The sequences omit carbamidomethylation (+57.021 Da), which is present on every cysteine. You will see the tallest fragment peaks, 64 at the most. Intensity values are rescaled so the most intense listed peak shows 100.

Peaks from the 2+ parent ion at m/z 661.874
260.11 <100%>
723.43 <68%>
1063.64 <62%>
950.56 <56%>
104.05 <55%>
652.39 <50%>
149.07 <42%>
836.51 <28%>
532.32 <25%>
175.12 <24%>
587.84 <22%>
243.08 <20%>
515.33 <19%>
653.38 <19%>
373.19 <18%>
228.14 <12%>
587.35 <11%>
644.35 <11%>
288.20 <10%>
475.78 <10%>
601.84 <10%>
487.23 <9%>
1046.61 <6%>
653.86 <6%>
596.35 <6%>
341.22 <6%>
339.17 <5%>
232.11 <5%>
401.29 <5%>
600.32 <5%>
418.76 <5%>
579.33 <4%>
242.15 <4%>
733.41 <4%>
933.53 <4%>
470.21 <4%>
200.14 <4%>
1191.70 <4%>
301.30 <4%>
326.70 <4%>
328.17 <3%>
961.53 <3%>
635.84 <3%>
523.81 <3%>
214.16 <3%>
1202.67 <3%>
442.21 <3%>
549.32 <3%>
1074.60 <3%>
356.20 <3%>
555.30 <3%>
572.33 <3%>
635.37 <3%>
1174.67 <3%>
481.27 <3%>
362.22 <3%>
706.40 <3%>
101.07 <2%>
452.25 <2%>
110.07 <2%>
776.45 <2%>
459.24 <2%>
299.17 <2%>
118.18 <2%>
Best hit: MQLNLAHNILR
Match probability: 99%
Molecular formula: C57H99N19O15S
Calculated monoisotopic mass: 1321.7289 Da
Intensity explained: 81%
Bonds covered: 10 of 10
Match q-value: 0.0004
Specificity: one end was not made by the enzyme
Order taken from the database: none
Annotated peaks: imm(Q) = 101.07, imm(M) = 104.05, imm(H) = 110.07, y1 = 175.12, LN-CO internal = 200.14, QL-CO internal = 214.16, LN internal = 228.14, a2 = 232.11, QL internal = 242.15, b2-NH3 = 243.08, b2 = 260.11, y2 = 288.20, NLA internal = 299.17, y5++ = 326.70, LNL internal = 341.22, y6++ = 362.22, b3 = 373.19, y3 = 401.29, y7++ = 418.76, b4-NH3 = 470.21, y8++ = 475.78, b4 = 487.23, y4 = 515.33, y9-NH3++ = 523.81, y9++ = 532.32, a5 = 572.33, y10-NH3++ = 587.84, y10++ = 596.35, b5 = 600.32, y5-NH3 = 635.37, y5 = 652.39, y6-NH3 = 706.40, y6 = 723.43, y7 = 836.51, y8-NH3 = 933.53, y8 = 950.56, y9-NH3 = 1046.61, y9 = 1063.64, y10-NH3 = 1174.67, y10 = 1191.70

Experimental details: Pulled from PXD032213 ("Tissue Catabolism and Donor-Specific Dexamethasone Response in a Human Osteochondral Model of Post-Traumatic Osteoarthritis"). Sample organism: Homo sapiens. Conditions of this sample: material: articular cartilage; clinical group: normal (Collins grade 0-1); treatment: no treatment; time: 21 days culture; medium: low-glucose phenol red-free DMEM. Digestion: trypsin. MS2 spectra: HCD, acquired on Q Exactive HF-X.